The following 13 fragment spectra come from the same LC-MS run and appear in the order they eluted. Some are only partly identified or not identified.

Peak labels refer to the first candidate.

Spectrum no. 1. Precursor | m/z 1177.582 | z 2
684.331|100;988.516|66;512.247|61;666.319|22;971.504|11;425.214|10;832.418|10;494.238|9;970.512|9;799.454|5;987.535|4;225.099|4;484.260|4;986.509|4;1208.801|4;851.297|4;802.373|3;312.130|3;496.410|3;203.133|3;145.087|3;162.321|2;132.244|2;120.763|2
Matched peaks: 832.418 -> y7; 988.516 -> y8 +R; 666.319 -> b7; 970.512 -> y8-H2O; 971.504 -> y8-NH3
Interpretation: APAPEAEDEEVARRLWAESAR picked at isotope +1
Reliability: low, 55%

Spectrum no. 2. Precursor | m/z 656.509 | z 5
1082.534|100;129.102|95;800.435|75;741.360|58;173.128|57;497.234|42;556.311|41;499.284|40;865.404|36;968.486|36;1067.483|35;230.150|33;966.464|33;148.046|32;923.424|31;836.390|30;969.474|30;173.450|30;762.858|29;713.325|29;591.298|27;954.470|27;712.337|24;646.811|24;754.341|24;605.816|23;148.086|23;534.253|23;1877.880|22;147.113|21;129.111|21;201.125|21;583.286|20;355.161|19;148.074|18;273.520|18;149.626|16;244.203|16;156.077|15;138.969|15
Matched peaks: 147.113 -> y1 +K; 499.284 -> y5; 556.311 -> y6 +G; 865.404 -> y9 +N(+0.98)GH; 966.464 -> y10 +T; 1067.483 -> y11 +T; 534.253 -> y11++; 712.337 -> y14++ +NEL; 129.102 -> y1-H2O; 646.811 -> y13-NH3++; 762.858 -> b13-H2O++
Interpretation: KFEQSHLHMSSETQANNELTTN(+0.98)GHGPPASK
Reliability: low, 55%

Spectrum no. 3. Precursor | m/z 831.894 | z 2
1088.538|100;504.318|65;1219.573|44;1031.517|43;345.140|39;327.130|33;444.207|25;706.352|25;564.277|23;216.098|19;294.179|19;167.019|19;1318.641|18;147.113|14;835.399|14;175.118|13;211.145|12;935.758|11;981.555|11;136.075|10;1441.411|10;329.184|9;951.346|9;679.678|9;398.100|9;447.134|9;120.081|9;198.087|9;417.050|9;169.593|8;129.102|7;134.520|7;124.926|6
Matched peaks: 175.118 -> y1 +R; 564.277 -> y4 +PEY; 706.352 -> y6 +AA; 835.399 -> y7 +E; 1031.517 -> y9 +PV; 1088.538 -> y10 +G; 1219.573 -> y11 +M; 1318.641 -> y12 +V; 216.098 -> b2 +(+57.02)-AS; 345.140 -> b3 +E; 444.207 -> b4 +V; 198.087 -> b2-H2O; 327.130 -> b3-H2O; 136.075 -> Y immonium
Interpretation: (+57.02)-ASEVMGPVEAAPEYR
Reliability: medium, 70%

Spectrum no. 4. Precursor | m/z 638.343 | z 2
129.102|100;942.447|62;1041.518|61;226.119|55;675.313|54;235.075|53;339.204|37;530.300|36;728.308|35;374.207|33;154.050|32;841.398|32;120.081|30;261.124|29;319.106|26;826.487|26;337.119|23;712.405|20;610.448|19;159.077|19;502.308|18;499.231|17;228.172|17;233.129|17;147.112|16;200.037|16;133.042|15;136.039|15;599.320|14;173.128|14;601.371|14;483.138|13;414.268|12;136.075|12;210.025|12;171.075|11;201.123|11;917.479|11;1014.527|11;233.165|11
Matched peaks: 337.119 -> y3 +C(+57.02)GT; 675.313 -> y6 +PQI; 228.172 -> b2 +VK; 601.371 -> b5 +PYL; 826.487 -> b7 +PQ; 159.077 -> y2-H2O; 319.106 -> y3-H2O; 133.042 -> C(cam) immonium; 136.075 -> Y immonium
Interpretation: VKPYLPQIC(+57.02)GT
Reliability: medium, 75%

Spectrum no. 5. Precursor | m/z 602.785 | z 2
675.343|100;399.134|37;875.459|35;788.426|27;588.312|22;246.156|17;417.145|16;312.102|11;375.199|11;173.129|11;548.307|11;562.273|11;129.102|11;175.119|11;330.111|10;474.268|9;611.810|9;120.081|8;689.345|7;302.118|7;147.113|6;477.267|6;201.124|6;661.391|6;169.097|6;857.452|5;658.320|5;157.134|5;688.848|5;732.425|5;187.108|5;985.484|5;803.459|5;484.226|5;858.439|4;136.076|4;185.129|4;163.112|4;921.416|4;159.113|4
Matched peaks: 175.119 -> y1 +R; 246.156 -> y2 +A; 375.199 -> y3 +E; 474.268 -> y4 +V; 588.312 -> y5 +N; 675.343 -> y6 +S; 788.426 -> y7 +L; 875.459 -> y8 +S; 330.111 -> b3 +C(+39.99)SV; 417.145 -> b4 +S; 658.320 -> y6-NH3; 857.452 -> y8-H2O; 858.439 -> y8-NH3; 312.102 -> b3-H2O; 399.134 -> b4-H2O; 302.118 -> a3; 159.113 -> int SV-CO; 169.097 -> int SV-H2O; 173.129 -> int SL-CO; 187.108 -> int SV; 201.124 -> int SL
Interpretation: C(+39.99)SVSLSNVEAR
Reliability: medium, 70%

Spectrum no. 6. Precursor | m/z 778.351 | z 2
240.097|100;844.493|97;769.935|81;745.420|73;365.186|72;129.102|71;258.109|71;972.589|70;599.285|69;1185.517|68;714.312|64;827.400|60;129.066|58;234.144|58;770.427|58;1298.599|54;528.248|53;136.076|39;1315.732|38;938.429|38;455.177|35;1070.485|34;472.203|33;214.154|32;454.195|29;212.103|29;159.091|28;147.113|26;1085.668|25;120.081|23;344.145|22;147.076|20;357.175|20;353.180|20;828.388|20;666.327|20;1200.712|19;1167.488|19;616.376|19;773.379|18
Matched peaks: 147.113 -> y1 +K; 234.144 -> y2 +S; 365.186 -> y3 +M; 528.248 -> y4 +Y; 599.285 -> y5 +A; 714.312 -> y6 +D; 827.400 -> y7 +L; 1070.485 -> y9 +N(+0.98)Q; 1185.517 -> y10 +D; 1298.599 -> y11 +L; 258.109 -> b2 +EQ; 129.102 -> y1-H2O; 938.429 -> y8-NH3; 1167.488 -> y10-H2O; 240.097 -> b2-H2O; 353.180 -> b3-H2O; 344.145 -> int LDN(+0.98); 357.175 -> int QLD; 472.203 -> int QLDN(+0.98); 136.076 -> Y immonium
Interpretation: EQLDN(+0.98)QLDAYMSK
Reliability: fairly high, 95%
Explained intensity: 56% | Cleavages seen: 10 of 12 | Source protein: Chromatin target of PRMT1 protein (CHTOP, Q9Y3Y2)

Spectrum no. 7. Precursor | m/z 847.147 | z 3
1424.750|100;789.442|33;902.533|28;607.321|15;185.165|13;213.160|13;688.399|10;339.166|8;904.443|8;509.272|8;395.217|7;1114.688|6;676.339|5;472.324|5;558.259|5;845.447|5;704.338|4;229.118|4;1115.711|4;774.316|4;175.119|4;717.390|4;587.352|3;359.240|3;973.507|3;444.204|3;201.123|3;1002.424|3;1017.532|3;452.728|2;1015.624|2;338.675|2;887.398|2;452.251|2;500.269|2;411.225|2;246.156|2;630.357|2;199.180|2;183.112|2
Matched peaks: 175.119 -> y1 +R; 246.156 -> y2 +A; 359.240 -> y3 +L; 229.118 -> b2 +DL; 789.442 -> b15++; 201.123 -> a2
Interpretation: DLKTSN(+0.98)LLLSHAGILKVGDFGLAR
Reliability: low, 40%
Alternatives: LDLSELLTHIPRHKLNTFHVR - very low, 5%

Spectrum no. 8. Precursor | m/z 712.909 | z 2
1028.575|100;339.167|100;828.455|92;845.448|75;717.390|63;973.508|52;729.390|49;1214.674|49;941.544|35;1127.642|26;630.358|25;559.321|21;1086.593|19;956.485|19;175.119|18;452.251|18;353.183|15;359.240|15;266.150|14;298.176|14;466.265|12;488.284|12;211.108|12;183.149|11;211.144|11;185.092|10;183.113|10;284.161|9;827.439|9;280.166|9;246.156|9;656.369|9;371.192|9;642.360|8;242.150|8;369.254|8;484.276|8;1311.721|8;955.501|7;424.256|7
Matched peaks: 175.119 -> y1 +R; 642.360 -> y6; 729.390 -> y7 +S; 828.455 -> y8 +V; 941.544 -> y9 +I; 1028.575 -> y10 +S; 1127.642 -> y11 +V; 1214.674 -> y12 +S; 1311.721 -> y13 +P; 656.369 -> y13++; 211.144 -> b2 +LP; 298.176 -> b3 +S; 484.276 -> b5 +VS; 280.166 -> b3-H2O; 466.265 -> b5-H2O; 183.149 -> a2; 185.092 -> int PS; 266.150 -> int PSV-H2O; 284.161 -> int PSV; 371.192 -> int PSVS
Interpretation: LPSVSIVSN(-17.03)GSLIR
Reliability: medium, 70%

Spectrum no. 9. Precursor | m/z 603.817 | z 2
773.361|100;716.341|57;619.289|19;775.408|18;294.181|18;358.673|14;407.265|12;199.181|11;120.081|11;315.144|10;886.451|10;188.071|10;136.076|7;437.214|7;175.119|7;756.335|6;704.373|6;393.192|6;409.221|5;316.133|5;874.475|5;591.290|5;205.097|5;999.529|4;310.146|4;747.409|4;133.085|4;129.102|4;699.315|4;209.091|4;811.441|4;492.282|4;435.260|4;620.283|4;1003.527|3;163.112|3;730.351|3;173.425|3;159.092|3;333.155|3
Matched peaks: 205.097 -> y1 +W; 333.155 -> y2 +Q; 437.214 -> b4; 591.290 -> b6 +PG; 704.373 -> b7 +L; 775.408 -> b8 +A; 874.475 -> b9 +V; 315.144 -> y2-H2O; 316.133 -> y2-NH3; 409.221 -> a4; 747.409 -> a8; 159.092 -> W immonium
Interpretation: HEGLPGLAVQW
Reliability: fairly high, 90%
Explained intensity: 18% | Cleavages seen: 6 of 10 | Source protein: Fatty acid synthase (FASN, P49327)

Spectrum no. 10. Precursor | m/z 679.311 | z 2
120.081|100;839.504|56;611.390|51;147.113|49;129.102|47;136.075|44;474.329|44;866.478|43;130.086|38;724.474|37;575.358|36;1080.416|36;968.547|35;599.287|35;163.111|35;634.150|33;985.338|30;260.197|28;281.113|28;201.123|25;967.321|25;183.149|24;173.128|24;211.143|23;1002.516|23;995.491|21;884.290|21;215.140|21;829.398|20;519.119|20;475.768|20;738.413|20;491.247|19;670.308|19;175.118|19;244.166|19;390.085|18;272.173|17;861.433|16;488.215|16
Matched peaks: 147.113 -> y1 +K; 260.197 -> y2 +L; 474.329 -> y4 +TL; 611.390 -> y5 +H; 724.474 -> y6 +I; 839.504 -> y7 +D; 968.547 -> y8 +E; 390.085 -> b3 +C(+39.99)DM; 519.119 -> b4 +E; 634.150 -> b5 +D; 884.290 -> b7 +IH; 985.338 -> b8 +T; 129.102 -> y1-H2O; 130.086 -> y1-NH3; 475.768 -> y8-H2O++; 599.287 -> y10-NH3++; 967.321 -> b8-H2O; 1080.416 -> b9-H2O; 670.308 -> precursor-H2O++; 215.140 -> int TL
Interpretation: C(+39.99)DMEDIHTLLK
Reliability: medium, 70%

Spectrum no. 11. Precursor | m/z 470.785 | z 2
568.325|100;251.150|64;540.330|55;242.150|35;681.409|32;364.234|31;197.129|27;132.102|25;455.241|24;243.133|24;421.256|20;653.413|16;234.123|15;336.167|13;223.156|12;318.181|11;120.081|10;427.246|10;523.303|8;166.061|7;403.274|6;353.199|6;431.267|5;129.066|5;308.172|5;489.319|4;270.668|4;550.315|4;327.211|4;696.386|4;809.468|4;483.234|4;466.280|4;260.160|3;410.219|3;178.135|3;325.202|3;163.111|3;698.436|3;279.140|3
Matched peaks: 132.102 -> y1 +I; 260.160 -> y2 +Q; 251.150 -> b2 +LH; 364.234 -> b3 +L; 421.256 -> b4 +G; 568.325 -> b5 +F; 681.409 -> b6 +I; 809.468 -> b7 +Q; 242.150 -> y2-H2O; 243.133 -> y2-NH3; 550.315 -> b5-H2O; 223.156 -> a2; 540.330 -> a5; 653.413 -> a6; 308.172 -> int HLG; 318.181 -> int LGF; 431.267 -> int LGFI; 455.241 -> int HLGF; 120.081 -> F immonium
Interpretation: LHLGFIQI
Reliability: high, 99%
Explained intensity: 78% | Cleavages seen: 6 of 7 | Source protein: Putative RNA-binding protein Luc7-like 1 (LUC7L, Q9NQ29)

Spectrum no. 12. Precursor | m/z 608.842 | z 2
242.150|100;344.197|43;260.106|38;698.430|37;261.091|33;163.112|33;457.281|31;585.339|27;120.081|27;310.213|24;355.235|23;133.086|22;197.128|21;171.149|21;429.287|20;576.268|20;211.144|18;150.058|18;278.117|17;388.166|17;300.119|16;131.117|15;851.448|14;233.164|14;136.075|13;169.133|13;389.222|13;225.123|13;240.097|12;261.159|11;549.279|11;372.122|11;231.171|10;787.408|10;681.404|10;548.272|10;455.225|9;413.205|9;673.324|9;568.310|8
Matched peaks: 150.058 -> y1 +M; 278.117 -> y2 +Q; 242.150 -> b2 +LQ; 355.235 -> b3 +L; 698.430 -> b6 +PVF; 260.106 -> y2-H2O; 261.091 -> y2-NH3; 388.166 -> y3-H2O; 225.123 -> b2-NH3; 681.404 -> b6-NH3; 310.213 -> int LPV; 344.197 -> int PVF; 457.281 -> int LPVF; 585.339 -> int PVFLQ; 120.081 -> F immonium
Interpretation: LQLPVFLQQM
Reliability: high, 99%
Explained intensity: 56% | Cleavages seen: 5 of 9 | Source protein: Ubiquilin-4 (UBQLN4, Q9NRR5)

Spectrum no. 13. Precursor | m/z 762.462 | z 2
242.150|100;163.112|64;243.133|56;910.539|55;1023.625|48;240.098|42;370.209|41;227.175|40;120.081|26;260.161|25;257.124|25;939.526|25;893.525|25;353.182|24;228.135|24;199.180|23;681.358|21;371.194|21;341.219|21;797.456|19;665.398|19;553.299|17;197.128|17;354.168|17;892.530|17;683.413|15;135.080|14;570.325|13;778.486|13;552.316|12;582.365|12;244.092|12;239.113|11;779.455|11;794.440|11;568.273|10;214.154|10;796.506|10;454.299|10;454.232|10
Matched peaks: 260.161 -> y2 +QL; 227.175 -> b2 +IL; 454.299 -> b4 +VQ; 582.365 -> b5 +Q; 683.413 -> b6 +T; 796.506 -> b7 +L; 910.539 -> b8 +N; 1023.625 -> b9 +I; 242.150 -> y2-H2O; 243.133 -> y2-NH3; 370.209 -> y3-H2O; 371.194 -> y3-NH3; 665.398 -> b6-H2O; 778.486 -> b7-H2O; 779.455 -> b7-NH3; 892.530 -> b8-H2O; 893.525 -> b8-NH3; 199.180 -> a2; 228.135 -> int VQ; 257.124 -> int QQ; 341.219 -> int LVQ
Interpretation: ILVQQTLNILQQL
Reliability: high, 99%
Explained intensity: 62% | Cleavages seen: 8 of 12 | Source protein: Cytoskeleton-associated protein 5 (CKAP5, Q14008)

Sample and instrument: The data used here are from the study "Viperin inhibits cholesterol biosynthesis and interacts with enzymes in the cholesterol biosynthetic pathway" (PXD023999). Source organism: Homo sapiens. Recorded for this sample: strain: HEK293T; material: cells; genotype: 3x-FLAG-viperin overexpression; treatment: anti-FLAG pull-down; extract: anti-FLAG immunoprecipitation. The protease here was trypsin. The mass spectrometer used was Orbitrap Fusion, with HCD as the fragmentation method.